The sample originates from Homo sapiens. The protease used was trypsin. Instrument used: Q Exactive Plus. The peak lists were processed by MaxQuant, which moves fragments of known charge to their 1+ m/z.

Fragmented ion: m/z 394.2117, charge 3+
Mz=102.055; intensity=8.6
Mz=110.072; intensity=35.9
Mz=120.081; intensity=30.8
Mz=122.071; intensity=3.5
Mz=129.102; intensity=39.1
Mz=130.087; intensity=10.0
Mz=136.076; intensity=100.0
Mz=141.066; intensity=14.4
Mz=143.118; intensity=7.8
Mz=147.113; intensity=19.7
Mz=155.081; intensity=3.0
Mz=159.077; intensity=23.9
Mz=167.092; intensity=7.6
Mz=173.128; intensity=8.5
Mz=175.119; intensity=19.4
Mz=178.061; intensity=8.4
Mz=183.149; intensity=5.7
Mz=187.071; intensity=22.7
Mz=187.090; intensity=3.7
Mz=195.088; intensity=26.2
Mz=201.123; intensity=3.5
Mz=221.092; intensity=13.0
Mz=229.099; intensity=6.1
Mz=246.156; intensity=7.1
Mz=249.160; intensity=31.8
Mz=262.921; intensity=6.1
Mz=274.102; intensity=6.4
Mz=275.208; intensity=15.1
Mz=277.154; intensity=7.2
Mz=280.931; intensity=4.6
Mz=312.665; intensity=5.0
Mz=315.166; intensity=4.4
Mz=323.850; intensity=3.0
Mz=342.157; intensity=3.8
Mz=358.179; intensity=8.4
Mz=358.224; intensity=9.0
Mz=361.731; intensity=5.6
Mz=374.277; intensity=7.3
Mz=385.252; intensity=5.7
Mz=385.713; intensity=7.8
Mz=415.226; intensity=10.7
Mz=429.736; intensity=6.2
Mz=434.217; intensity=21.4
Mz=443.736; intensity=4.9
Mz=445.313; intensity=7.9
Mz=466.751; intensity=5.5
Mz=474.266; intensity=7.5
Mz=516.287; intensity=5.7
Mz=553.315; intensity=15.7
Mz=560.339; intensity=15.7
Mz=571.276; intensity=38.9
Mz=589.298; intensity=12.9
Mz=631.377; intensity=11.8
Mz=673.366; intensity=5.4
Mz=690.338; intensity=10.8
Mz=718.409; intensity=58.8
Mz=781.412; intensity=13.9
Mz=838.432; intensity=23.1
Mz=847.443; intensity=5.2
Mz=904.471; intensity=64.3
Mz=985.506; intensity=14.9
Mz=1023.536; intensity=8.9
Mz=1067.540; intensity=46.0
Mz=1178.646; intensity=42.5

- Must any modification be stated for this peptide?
  Nope.

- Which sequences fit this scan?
  IYGESADAVKK
Assignment confidence: firm, 99%

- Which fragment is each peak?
  y1 (147.113), y2 (275.208), y3 (374.277), y4 (445.313), y5 (560.339), y6 (631.377), y7 (718.409), y8 (847.443), y9 (904.471), y10 (1067.540), b2 (277.154), y1-H2O (129.102), y1-NH3 (130.087), y8-H2O++ (415.226), y9-H2O++ (443.736), a2 (249.160), int SA-H2O (141.066), int SA (159.077), int GE (187.071), int YG (221.092), int GES (274.102), imm E (102.055), imm Y (136.076)

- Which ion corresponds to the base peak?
  Peak at m/z 136.076, assigned imm Y: the immonium ion of tyrosine.

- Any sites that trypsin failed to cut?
  Missed cleavages: 1; C-terminal to K10.

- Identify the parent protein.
  RNA-binding protein FXR1 (FXR1, P51114), residues 264 to 274.